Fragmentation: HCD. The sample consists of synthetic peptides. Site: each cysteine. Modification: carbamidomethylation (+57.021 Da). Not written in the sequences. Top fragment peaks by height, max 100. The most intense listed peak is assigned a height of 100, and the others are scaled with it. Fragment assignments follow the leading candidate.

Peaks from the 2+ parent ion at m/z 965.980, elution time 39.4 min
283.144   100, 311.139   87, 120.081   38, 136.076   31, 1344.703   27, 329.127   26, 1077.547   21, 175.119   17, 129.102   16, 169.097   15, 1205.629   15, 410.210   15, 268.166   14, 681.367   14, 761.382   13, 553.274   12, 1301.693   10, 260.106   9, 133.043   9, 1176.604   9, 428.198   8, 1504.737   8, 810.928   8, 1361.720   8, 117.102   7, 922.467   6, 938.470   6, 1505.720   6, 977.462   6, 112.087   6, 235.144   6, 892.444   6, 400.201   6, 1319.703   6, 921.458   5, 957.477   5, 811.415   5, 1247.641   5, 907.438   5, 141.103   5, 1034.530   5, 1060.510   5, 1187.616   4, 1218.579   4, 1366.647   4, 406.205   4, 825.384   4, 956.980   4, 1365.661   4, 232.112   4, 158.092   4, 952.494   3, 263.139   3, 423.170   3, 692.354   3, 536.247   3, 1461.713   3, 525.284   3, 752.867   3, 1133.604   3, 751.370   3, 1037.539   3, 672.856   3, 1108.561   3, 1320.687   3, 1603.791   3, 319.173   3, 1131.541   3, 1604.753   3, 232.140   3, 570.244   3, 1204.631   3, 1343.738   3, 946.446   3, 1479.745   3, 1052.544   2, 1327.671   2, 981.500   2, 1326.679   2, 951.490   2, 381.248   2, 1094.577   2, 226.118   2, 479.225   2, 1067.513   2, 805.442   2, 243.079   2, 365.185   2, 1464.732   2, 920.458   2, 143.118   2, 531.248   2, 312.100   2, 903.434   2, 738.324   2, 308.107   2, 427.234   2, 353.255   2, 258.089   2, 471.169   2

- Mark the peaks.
    112.087 immonium R-17
  120.081 immonium F
  133.043 immonium C(cam)
  136.076 immonium Y
  141.103 internal PA-28
  158.092 y(1)-17
  169.097 internal PA
  175.119 y(1)
  232.112 internal VC-28
  232.140 y(2)
  235.144 internal YV-28
  258.089 internal CP
  260.106 internal VC
  263.139 internal YV
  268.166 internal PAV
  283.144 a(2)
  311.139 b(2)
  319.173 y(3)
  329.127 internal CPA
  381.248 internal PAVL
  406.205 y(4)
  410.210 b(3)
  423.170 internal YVC
  428.198 internal VCPA
  536.247 y(5)-17
  553.274 y(5)
  570.244 b(4)
  672.856 y(13)-17(2+)
  681.367 y(13)(2+)
  692.354 y(6)-17
  738.324 b(6)
  752.867 y(14)-17(2+)
  761.382 y(14)(2+)
  810.928 y(15)(2+)
  892.444 y(16)(2+)
  907.438 y(8)-17
  956.980 precursor-18(2+)
  957.477 precursor-17(2+)
  981.500 y(9)
  1077.547 y(10)-17
  1094.577 y(10)
  1176.604 y(11)-17
  1247.641 y(12)-17
  1343.738 y(13)-18
  1344.703 y(13)-17
  1361.720 y(13)
  1504.737 y(14)-17
  1603.791 y(15)-17

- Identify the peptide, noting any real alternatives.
  FYVCPAVLGSQRFSSGR
Confidence: 0.99

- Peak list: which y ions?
  y1, y2, y3, y4, y5, y9, y10, y13, y14, y15 and y16.

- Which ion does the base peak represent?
  At m/z 283.144: a(2), corresponding to the first 2 residues (FY), charge 1+, minus CO.

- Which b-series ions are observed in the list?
  b2, b3, b4 and b6.